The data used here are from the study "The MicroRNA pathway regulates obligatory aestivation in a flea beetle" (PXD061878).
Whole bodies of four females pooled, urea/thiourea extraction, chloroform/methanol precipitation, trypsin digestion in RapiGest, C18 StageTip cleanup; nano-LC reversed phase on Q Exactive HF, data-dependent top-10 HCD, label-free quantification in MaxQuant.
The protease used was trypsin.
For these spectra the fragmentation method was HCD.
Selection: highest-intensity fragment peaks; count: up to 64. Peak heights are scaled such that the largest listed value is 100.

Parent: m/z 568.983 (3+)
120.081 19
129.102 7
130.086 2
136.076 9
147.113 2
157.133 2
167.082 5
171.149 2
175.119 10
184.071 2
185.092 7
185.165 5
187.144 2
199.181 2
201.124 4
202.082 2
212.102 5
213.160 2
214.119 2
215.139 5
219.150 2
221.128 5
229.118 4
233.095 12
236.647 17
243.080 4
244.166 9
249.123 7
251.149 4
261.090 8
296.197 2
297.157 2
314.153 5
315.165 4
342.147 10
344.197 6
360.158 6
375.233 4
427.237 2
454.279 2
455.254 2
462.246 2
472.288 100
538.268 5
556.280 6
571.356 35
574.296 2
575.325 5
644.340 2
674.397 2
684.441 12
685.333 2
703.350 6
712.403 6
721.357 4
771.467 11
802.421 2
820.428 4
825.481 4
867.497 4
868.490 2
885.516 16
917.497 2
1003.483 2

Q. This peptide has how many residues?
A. Length: 15 residues.

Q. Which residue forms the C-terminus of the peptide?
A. R = arginine.

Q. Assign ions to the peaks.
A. 472.288 (y(4)); 571.356 (y(5)); 120.081 (Imm-F); 236.647 (y(4)++); 885.516 (y(8)); 233.095 (a(2)); 684.441 (y(6)); 771.467 (y(7)); 175.119 (y(1)); 342.147 (b(3)-H2O); 261.090 (b(2)); 249.123 (int. TF); 703.350 (b(6)-H2O); 556.280 (b(5)-H2O); 360.158 (b(3)); 185.165 (int. VL-CO); 221.128 (int. TF-CO); 215.139 (int. LT); 721.357 (b(6)); 867.497 (y(8)-H2O); 375.233 (y(3)); 820.428 (b(7)); 201.124 (int. SL); 243.080 (b(2)-H2O); 315.165 (int. NSL); 187.144 (int. LT-CO); 454.279 (y(4)-H2O); 202.082 (int. NS); 214.119 (int. VN); 213.160 (int. VL); 297.157 (int. NSL-H2O); 868.490 (y(8)-NH3); 184.071 (int. NS-H2O); 802.421 (b(7)-H2O); 1003.483 (b(9)-H2O); 574.296 (b(5))

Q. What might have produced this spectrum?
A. EMVLTFVNSLVPTVR (confidence 99%)

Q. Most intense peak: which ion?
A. The ion at m/z 472.288 is y(4), corresponding to the last 4 residues (PTVR), charge 1+.

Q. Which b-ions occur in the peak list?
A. b2, b3, b5, b6 and b7.

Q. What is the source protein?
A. TOG domain-containing protein (PSYICH_LOCUS787, A0A9P0G645), residues 1535 to 1549.